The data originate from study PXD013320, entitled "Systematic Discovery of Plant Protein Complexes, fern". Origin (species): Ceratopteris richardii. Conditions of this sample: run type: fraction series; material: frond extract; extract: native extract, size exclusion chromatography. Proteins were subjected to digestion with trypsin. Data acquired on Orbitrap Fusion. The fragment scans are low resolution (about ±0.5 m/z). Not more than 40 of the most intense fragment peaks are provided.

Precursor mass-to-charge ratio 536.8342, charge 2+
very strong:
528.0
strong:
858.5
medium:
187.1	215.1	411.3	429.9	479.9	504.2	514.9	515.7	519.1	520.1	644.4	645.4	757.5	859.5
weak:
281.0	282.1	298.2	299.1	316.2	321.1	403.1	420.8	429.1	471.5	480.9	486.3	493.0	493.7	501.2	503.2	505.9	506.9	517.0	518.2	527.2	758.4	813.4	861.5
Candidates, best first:
1. TLTIGDLVLK - confident
Elemental formula: C49H89N11O15 | Calculated monoisotopic mass: 1071.6540 Da | Cleavages seen: 3 of 9 | From protein: Pyruvate, phosphate dikinase (KP509_21G000900, A0A8T2S8S2)
Annotated peaks: 187.1 -> a2+ | 215.1 -> b2+ | 298.2 -> b3-H2O+ | 316.2 -> b3+ | 411.3 -> b4-H2O+ | 429.1 -> b4+ | 429.9 -> y8++ | 528.0 -> precursor-H2O++ | 644.4 -> y6+ | 645.4 -> y6+ iso1 | 757.5 -> y7+ | 758.4 -> y7+ iso1 | 858.5 -> y8+ | 859.5 -> y8+ iso1